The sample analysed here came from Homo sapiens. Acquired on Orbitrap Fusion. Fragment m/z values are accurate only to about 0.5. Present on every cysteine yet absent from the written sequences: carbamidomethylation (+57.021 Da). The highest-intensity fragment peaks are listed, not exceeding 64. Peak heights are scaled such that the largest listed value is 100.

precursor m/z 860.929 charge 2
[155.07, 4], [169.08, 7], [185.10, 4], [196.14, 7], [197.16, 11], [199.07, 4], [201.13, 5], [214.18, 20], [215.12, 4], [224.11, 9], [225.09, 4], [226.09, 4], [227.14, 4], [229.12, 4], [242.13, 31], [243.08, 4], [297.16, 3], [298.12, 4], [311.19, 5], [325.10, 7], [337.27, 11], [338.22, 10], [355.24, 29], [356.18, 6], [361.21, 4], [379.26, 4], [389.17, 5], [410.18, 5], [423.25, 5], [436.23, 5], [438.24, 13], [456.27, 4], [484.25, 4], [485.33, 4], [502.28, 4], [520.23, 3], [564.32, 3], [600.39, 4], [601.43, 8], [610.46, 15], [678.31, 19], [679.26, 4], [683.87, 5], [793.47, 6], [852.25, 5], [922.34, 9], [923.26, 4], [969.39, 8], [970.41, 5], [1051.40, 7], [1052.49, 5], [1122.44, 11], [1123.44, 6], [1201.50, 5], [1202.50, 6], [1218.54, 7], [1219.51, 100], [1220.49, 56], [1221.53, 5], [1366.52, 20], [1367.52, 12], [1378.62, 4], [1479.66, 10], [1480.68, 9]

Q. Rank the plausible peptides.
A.
  QLLFPAEEDNGAGPPR[Label:13C(6)15N(4)] [confident]

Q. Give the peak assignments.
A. y1 = 185.10; y3 = 379.26; y4 = 436.23; y6 = 564.32; y7 = 678.31; y8 = 793.47; y9 = 922.34; y10 = 1051.40; y11 = 1122.44; y12 = 1219.51; y12^2 = 610.46; y13 = 1366.52; y13^2 = 683.87; y14 = 1479.66; b2 = 242.13; b3 = 355.24; b4 = 502.28; y3-H2O = 361.21; y12-H2O = 1201.50; y12-NH3 = 1202.50; y12-H2O^2 = 601.43; b2-H2O = 224.11; b3-H2O = 337.27; b4-H2O = 484.25; a2 = 214.18; b3 iso1 = 356.18; y7 iso1 = 679.26; y9 iso1 = 923.26; y10 iso1 = 1052.49; y11 iso1 = 1123.44; y12 iso1 = 1220.49; y13 iso1 = 1367.52; y14 iso1 = 1480.68

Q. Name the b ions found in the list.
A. b2, b3 and b4.

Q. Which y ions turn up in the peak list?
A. y1, y3, y4, y6, y7, y8, y9, y10, y11, y12, y13 and y14.

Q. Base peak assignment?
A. m/z 1219.51, ion y12, the last 12 residues (PAEEDNGAGPPR), charge 1+.